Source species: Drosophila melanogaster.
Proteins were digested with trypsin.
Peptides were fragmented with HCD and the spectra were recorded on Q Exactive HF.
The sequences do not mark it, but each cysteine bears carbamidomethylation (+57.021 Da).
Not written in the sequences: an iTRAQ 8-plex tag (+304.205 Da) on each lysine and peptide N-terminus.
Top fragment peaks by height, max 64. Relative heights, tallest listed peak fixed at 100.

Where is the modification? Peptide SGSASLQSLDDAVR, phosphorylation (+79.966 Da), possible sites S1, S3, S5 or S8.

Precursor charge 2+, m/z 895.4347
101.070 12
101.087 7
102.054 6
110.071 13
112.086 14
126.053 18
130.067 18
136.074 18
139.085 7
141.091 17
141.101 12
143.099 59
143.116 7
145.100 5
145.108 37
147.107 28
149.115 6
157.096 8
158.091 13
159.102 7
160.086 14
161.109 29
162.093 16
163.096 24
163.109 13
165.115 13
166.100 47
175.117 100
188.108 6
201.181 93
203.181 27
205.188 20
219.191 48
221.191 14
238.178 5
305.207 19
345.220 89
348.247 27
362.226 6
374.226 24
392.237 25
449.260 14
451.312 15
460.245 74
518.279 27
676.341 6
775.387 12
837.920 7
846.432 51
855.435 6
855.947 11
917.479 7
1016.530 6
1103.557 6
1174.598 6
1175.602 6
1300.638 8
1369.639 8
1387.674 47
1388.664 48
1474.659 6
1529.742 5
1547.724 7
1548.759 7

Localized to S3: SGS[+79.9663]ASLQSLDDAVR. Modification at S3 explains b1+ at 392.237 and b2+ at 449.260; modification at S1 does not. The ion evidence from y10+ at 1103.557 and y11+ at 1174.598 matches a modified S3 and not a modification on S5. Take y7+ at 775.387, y9+ at 1016.530 and y10+ at 1103.557: this evidence fits S3 and not S8.

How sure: confident, 98%
What each peak is:
175.12	y1+
345.22	y3+
460.25	y4+
775.39	y7+
1016.53	y9+
1103.56	y10+
1174.60	y11+
392.24	b1+
449.26	b2+
158.09	y1-NH3+
1300.64	y13-H3PO4+
518.28	b3-H3PO4+
676.34	b5-H3PO4+
917.48	b7-H3PO4+
846.43	precursor-H3PO4++
101.07	imm(Q)
112.09	imm(R-NH3)
305.21	intact tag
1175.60	y11+ isotope